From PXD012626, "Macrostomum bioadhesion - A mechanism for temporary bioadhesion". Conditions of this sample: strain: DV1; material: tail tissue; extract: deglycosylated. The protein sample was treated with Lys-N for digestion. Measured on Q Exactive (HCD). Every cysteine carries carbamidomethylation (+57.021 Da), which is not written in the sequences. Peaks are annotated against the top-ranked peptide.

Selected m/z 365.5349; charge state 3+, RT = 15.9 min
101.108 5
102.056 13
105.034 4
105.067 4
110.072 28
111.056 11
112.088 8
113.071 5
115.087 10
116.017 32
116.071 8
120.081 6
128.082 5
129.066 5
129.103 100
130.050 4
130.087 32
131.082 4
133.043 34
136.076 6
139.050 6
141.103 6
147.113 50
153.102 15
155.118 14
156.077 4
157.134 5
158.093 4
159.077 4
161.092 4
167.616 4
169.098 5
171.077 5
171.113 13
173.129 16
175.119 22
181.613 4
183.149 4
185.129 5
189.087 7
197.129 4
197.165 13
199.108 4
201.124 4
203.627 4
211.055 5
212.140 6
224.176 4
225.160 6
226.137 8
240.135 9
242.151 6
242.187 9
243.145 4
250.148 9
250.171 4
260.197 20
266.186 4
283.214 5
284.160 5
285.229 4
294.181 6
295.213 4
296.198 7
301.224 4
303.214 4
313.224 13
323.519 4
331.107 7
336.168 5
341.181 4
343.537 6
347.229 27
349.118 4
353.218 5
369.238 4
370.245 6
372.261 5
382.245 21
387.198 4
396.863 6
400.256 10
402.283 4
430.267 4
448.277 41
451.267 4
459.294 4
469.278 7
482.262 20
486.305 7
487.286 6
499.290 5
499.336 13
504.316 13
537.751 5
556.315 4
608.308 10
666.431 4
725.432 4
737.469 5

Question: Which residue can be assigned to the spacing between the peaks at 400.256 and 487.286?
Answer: The gap amounts to 87.030; the matching residue is serine (S) at residue mass 87.032.

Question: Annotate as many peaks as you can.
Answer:
- a1+, 101.108
- y1-H2O+, 129.103
- y1-NH3+, 130.087
- immonium C(cam), 133.043
- y1+, 147.113
- b2-H2O+, 224.176
- b2-NH3+, 225.160
- b2+, 242.187
- y2+, 260.197
- a3+, 285.229
- b3-H2O+, 295.213
- b3-NH3+, 296.198
- b3+, 313.224
- internal-SCT-H2O, 331.107
- y3+, 347.229
- internal-SCT, 349.118
- a4+, 372.261
- b4-H2O+, 382.245
- b4+, 400.256
- y4-H2O+, 430.267
- y4+, 448.277
- a5+, 459.294
- b5-H2O+, 469.278
- b5+, 487.286
- y5+, 608.308

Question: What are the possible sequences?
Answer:
- KIASSCTSIK (firm, 99%)

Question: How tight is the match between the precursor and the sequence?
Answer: Expected m/z 365.5340; deviation +2.5 ppm.

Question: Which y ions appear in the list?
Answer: y1, y2, y3, y4 and y5.